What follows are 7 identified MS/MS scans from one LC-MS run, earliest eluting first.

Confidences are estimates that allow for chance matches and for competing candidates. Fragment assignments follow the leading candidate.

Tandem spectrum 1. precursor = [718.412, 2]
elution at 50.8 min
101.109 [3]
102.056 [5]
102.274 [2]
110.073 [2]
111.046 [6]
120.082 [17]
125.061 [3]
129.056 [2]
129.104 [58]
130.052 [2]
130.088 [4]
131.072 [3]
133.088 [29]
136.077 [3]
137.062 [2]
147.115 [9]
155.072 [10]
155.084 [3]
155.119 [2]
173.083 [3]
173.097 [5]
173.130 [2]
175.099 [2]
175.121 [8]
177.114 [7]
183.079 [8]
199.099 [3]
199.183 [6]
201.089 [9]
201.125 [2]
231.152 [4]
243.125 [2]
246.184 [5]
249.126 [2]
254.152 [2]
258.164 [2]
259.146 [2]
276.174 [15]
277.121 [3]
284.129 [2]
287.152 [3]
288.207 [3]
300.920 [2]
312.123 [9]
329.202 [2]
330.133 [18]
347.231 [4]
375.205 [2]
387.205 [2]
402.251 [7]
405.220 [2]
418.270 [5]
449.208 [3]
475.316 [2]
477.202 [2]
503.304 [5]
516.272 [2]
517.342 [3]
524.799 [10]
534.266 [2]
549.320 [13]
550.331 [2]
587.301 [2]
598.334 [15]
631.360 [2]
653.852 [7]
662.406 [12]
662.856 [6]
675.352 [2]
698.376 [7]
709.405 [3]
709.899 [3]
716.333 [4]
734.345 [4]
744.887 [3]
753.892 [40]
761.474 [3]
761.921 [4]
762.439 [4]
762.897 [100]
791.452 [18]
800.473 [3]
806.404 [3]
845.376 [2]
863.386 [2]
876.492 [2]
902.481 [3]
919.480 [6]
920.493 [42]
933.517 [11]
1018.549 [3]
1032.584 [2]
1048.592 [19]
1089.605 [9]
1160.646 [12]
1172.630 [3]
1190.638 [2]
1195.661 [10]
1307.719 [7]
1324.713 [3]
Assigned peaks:
  147.115 y1
  246.184 y2
  347.231 y3
  418.270 y4
  517.342 y5
  761.474 y7
  876.492 y8
  933.517 y9
  1032.584 y10
  1089.605 y11
  1160.646 y12
  1307.719 y13
  276.174 b2
  503.304 b5
  675.352 b7
  919.480 b9
  1018.549 b10
  1190.638 b12
  129.104 y1-H2O
  130.088 y1-NH3
  258.164 b2-H2O
  259.146 b2-NH3
  329.202 b3-H2O
  387.205 b4-NH3
  1172.630 b12-H2O
  101.109 a1
  709.405 prec-H2O++
  709.899 prec-NH3++
  120.082 imm F
Candidates, best first:
1) KFAGVGDMIVATVK 99%
Molecular formula: C65H110N16O18S | From protein: Large ribosomal subunit protein uL14 (rplN, A0AB35G093) | Taxon: Leuconostoc gelidum

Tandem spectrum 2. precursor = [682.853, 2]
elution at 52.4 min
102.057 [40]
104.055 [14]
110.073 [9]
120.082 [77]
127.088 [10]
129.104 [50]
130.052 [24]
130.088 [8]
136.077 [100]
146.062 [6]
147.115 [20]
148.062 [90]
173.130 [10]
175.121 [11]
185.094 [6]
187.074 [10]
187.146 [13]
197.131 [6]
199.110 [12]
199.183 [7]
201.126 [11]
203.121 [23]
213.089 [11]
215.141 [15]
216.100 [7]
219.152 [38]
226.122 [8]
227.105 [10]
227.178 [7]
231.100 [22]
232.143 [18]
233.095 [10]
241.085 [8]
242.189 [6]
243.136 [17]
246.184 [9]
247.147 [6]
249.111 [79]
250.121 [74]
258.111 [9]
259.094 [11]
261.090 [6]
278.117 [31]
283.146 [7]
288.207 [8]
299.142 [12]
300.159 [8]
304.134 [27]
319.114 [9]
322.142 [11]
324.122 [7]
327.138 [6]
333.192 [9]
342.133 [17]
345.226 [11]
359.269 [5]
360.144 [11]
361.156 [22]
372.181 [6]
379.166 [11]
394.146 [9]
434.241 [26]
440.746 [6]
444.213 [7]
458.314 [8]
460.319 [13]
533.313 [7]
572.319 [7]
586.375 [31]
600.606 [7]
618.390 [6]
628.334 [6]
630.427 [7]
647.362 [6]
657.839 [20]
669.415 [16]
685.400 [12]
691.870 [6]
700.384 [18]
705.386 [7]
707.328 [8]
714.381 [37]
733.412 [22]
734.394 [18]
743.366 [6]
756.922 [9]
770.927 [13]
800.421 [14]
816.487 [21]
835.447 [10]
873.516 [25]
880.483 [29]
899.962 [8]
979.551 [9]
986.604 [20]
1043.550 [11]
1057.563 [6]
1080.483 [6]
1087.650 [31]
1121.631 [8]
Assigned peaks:
  175.121 y1
  232.143 y2
  345.226 y3
  458.314 y4
  586.375 y6
  733.412 y7
  880.483 y8
  440.746 y8++
  1043.550 y9
  322.142 b3
  669.415 y7-CH4SO
  816.487 y8-CH4SO
  979.551 y9-CH4SO
  304.134 b3-H2O
  104.055 imm M
  120.082 imm F
  136.077 imm Y
Candidates, best first:
1) ASYYFM[+15.9949]GALLGR 90%
Molecular formula: C63H93N15O17S
Likely interfering peptide: NYTLNEAVTLVK, 2+, precursor 682.88. Ions: y1 147.115, y2 246.184, b2 278.117, y3 359.269, b3 379.166, y4 460.319, y6 630.427, y8 873.516, y9 986.604, y10 1087.650

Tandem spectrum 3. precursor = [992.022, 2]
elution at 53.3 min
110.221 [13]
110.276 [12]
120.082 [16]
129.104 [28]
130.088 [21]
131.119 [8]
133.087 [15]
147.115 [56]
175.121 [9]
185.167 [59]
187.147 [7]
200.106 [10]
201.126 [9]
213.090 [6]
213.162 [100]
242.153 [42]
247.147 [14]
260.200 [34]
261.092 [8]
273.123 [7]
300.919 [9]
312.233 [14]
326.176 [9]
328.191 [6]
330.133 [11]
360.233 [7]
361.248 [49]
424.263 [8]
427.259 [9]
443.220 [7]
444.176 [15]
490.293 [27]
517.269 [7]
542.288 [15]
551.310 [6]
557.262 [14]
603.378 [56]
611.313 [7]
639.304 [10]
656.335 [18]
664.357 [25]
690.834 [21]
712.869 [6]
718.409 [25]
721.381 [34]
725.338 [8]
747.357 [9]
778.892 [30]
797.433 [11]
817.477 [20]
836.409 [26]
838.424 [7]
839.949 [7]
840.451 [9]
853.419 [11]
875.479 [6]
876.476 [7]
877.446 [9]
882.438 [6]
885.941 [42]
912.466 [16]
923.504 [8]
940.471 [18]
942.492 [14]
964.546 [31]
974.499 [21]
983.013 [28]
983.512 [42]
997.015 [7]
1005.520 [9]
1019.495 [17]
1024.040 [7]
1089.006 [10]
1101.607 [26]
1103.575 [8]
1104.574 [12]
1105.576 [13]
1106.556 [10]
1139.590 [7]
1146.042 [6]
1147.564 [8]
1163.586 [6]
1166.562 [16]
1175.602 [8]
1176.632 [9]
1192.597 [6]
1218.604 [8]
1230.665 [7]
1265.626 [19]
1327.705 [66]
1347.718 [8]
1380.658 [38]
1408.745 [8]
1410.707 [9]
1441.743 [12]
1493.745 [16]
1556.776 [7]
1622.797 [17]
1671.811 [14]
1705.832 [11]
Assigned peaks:
  147.115 y1
  260.200 y2
  361.248 y3
  490.293 y4
  603.378 y5
  718.409 y6
  817.477 y7
  964.546 y8
  1101.607 y9
  551.310 y9++
  1327.705 y11
  664.357 y11++
  1441.743 y12
  721.381 y12++
  1556.776 y13
  778.892 y13++
  1671.811 y14
  836.409 y14++
  885.941 y15++
  942.492 y16++
  213.162 b2
  312.233 b3
  427.259 b4
  542.288 b5
  656.335 b6
  882.438 b8
  1019.495 b9
  1166.562 b10
  1265.626 b11
  1380.658 b12
  690.834 b12++
  1493.745 b13
  1622.797 b14
  129.104 y1-H2O
  130.088 y1-NH3
  712.869 y12-NH3++
  639.304 b6-NH3
  1705.832 b15-H2O
  853.419 b15-H2O++
  185.167 a2
  983.013 prec-H2O++
  983.512 prec-NH3++
  247.147 int. FV
  328.191 int. LVD
  330.133 int. VDD
  443.220 int. LVDD
  444.176 int. VDDN
  725.338 int. PEHFVD
  120.082 imm F
Candidates, best first:
1) VLVDDNPEHFVDIETIK 99%
Molecular formula: C89H139N21O30 | From protein: Glycoside hydrolase family 65 protein (KII88_08555, A0AB35G164) | Taxon: Leuconostoc gelidum

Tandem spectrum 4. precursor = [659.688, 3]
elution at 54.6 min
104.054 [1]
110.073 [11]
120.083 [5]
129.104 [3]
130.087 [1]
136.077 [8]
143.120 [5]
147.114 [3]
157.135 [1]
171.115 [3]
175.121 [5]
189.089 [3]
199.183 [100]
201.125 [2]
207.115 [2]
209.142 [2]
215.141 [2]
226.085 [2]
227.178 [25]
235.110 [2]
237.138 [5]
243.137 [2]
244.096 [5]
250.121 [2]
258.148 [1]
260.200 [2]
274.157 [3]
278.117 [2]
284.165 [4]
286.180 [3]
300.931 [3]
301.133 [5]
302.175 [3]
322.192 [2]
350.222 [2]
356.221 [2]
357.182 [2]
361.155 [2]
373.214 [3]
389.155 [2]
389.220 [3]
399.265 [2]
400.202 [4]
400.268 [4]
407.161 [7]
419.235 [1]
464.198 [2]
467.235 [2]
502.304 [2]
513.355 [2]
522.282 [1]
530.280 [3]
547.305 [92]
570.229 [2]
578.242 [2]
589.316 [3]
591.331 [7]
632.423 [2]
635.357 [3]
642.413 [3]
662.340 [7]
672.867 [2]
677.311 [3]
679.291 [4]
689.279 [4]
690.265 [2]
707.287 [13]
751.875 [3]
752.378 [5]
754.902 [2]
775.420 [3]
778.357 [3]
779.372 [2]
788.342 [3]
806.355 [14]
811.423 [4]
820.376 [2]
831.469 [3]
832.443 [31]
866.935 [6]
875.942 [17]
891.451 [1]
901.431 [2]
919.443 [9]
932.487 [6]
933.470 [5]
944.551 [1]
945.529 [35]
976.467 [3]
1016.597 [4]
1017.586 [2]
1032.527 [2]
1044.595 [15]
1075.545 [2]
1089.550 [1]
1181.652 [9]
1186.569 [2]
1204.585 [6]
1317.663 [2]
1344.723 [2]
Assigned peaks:
  175.121 y1
  322.192 y2
  547.305 y4
  274.157 y4++
  662.340 y5
  775.420 y6
  832.443 y7
  945.529 y8
  1044.595 y9
  1181.652 y10
  591.331 y10++
  1344.723 y11
  672.867 y11++
  811.423 y13++
  875.942 y14++
  932.487 y15++
  227.178 b2
  356.221 b3
  467.235 b7++
  1032.527 b8
  530.280 y4-NH3
  866.935 y14-H2O++
  779.372 b6-NH3
  199.183 a2
  143.120 int. IG-CO
  171.115 int. IG
  209.142 int. HV-CO
  215.141 int. IE-CO
  226.085 int. EN-H2O
  237.138 int. HV
  243.137 int. IE
  244.096 int. EN
  250.121 int. NY-CO
  278.117 int. NY
  301.133 int. YH
  350.222 int. HVI
  357.182 int. IEN
  400.202 int. YHV
  407.161 int. ENY
  464.198 int. YYH
  570.229 int. ENYY
  578.242 int. NYYH
  110.073 imm H
  120.083 imm F
  136.077 imm Y
Candidates, best first:
1) LIENYYHVIGLDPQFR 99%
Molecular formula: C93H137N23O25
Likely interfering peptide: TSLAIDTILNQK, 2+, precursor 658.88. Ions: y1 147.114, b2 189.089, b3 302.175, b4 373.214, y3 389.220, y4 502.304, y7 831.469, y8 944.551

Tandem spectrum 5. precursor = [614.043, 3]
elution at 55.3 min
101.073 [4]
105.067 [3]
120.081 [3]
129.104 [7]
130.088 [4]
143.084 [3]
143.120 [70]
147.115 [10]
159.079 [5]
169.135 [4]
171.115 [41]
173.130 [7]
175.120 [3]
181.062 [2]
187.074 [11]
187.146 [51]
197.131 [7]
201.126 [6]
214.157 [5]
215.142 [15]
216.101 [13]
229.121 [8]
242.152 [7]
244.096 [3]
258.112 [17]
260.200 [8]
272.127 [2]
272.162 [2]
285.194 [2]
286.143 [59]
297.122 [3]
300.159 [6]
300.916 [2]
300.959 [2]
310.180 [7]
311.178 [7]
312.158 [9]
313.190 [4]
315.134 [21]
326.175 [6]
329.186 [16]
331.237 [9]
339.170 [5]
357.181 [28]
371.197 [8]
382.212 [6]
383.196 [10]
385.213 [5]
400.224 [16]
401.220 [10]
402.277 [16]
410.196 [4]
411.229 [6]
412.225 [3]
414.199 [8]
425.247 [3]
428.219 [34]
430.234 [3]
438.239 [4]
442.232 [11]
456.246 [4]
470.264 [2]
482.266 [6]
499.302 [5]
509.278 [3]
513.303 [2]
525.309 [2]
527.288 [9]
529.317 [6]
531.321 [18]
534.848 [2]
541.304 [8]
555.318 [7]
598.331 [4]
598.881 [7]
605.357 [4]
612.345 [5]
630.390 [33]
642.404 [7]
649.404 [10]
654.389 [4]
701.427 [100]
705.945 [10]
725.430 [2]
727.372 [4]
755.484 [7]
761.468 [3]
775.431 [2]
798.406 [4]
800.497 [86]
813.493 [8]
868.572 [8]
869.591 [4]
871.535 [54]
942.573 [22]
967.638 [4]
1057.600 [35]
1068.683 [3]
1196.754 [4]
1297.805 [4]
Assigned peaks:
  175.120 y1
  401.220 y3
  529.317 y4
  642.404 y5
  755.484 y6
  868.572 y7
  967.638 y8
  1068.683 y9
  534.848 y9++
  1196.754 y11
  598.881 y11++
  1297.805 y12
  649.404 y12++
  705.945 y13++
  813.493 y15++
  215.142 b2
  430.234 b4
  313.190 y5-NH3++
  761.468 y14-NH3++
  197.131 b2-H2O
  412.225 b4-H2O
  525.309 b5-H2O
  187.146 a2
  101.073 imm Q
Candidates, best first:
1) TLSQLTGATVLILKPER 99%
Molecular formula: C82H146N22O25
Likely interfering peptide: GLDAAVAVEAALK, 2+, precursor 614.36. Ions: y1 147.115, b2 171.115, y2 260.200, b3 286.143, y3 331.237, b4 357.181, y4 402.277, b5 428.219, b6 527.288, y5 531.321, b7 598.331, y6 630.390, y7 701.427, y8 800.497, y9 871.535, y10 942.573, y11 1057.600

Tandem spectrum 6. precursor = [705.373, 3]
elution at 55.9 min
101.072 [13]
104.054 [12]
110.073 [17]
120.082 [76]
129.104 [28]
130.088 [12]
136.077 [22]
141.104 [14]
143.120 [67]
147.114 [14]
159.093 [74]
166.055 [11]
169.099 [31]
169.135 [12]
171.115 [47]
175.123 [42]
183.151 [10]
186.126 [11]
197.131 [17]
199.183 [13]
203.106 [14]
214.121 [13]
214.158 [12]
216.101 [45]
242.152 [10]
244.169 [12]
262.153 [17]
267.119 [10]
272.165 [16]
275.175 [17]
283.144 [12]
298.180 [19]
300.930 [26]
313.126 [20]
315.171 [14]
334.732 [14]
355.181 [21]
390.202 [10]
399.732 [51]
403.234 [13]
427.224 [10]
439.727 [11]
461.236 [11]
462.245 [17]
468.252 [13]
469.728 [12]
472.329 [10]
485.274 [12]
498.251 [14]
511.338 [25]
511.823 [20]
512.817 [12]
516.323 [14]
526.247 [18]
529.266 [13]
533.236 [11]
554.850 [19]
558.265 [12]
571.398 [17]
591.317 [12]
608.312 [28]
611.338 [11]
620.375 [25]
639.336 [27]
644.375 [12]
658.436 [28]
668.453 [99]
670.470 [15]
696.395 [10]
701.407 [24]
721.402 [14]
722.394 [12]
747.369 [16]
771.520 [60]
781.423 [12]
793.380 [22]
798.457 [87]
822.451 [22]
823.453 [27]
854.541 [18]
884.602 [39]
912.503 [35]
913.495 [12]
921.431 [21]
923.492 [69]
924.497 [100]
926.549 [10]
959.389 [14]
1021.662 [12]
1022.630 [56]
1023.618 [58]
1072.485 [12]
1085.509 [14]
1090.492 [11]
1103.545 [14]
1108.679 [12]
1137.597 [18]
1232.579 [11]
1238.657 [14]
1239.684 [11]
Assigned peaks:
  175.123 y1
  403.234 y3
  516.323 y4
  644.375 y5
  701.407 y6
  798.457 y7
  399.732 y7++
  912.503 y8
  242.152 b2
  1103.545 b9
  781.423 y7-NH3
  469.728 b8-H2O++
  1085.509 b9-H2O
  101.072 a1
  214.158 a2
  110.073 imm H
  120.082 imm F
Candidates, best first:
1) QIVDHFESFVNPGQLIDR 90%
Molecular formula: C95H144N26O29
Likely interfering peptide: GITNVTTIFADGAK, 2+, precursor 704.38. Ions: y1 147.114, b2 171.115, b3 272.165, y3 275.175, y4 390.202, b5 485.274, y6 608.312, y7 721.402, y8 822.451, y9 923.492

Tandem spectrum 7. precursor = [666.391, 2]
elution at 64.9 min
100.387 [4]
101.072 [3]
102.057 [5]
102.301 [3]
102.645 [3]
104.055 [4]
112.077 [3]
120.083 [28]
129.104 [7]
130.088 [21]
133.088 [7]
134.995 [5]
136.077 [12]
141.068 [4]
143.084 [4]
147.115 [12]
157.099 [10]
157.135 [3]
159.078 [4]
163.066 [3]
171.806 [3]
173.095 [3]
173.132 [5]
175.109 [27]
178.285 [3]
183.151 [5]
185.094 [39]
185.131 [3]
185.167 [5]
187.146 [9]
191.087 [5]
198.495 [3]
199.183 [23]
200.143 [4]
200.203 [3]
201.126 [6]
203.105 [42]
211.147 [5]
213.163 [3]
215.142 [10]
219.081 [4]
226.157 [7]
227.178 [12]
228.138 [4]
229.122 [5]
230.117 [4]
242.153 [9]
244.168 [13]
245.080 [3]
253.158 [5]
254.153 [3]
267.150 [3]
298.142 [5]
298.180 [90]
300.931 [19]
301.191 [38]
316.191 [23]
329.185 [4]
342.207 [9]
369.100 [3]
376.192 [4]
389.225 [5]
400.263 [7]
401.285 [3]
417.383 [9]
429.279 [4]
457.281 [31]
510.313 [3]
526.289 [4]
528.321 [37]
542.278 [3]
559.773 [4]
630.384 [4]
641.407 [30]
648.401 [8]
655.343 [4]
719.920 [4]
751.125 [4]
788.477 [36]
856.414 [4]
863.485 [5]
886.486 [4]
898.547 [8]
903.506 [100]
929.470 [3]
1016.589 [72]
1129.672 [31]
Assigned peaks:
  147.115 y1
  244.168 y2
  301.191 y3
  400.263 y4
  457.281 y5
  528.321 y6
  641.407 y7
  788.477 y8
  903.506 y9
  1016.589 y10
  1129.672 y11
  203.105 b2
  316.191 b3
  429.279 b4
  129.104 y1-H2O
  130.088 y1-NH3
  226.157 y2-H2O
  886.486 y9-NH3
  185.094 b2-H2O
  298.180 b3-H2O
  526.289 b5-H2O
  175.109 a2
  157.099 int. GV
  157.135 int. IA-CO
  185.131 int. IA
  187.146 int. TL-CO
  199.183 int. LL-CO
  201.126 int. LD-CO
  215.142 int. TL
  227.178 int. LL
  228.138 int. AGV
  229.122 int. LD
  242.153 int. IAG
  254.153 int. VGP
  342.207 int. LLD
  376.192 int. LDF
  389.225 int. FIAG
  120.083 imm F
Candidates, best first:
1) TTLLDFIAGVGPK 99%
Molecular formula: C62H102N14O18

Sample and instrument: Sample conditions: material: bacterial cells; medium: meat simulation medium; time: exponential growth phase. Peptides were generated by digestion with trypsin. The fragmentation method was HCD, and the measurements were made on Q Exactive HF-X.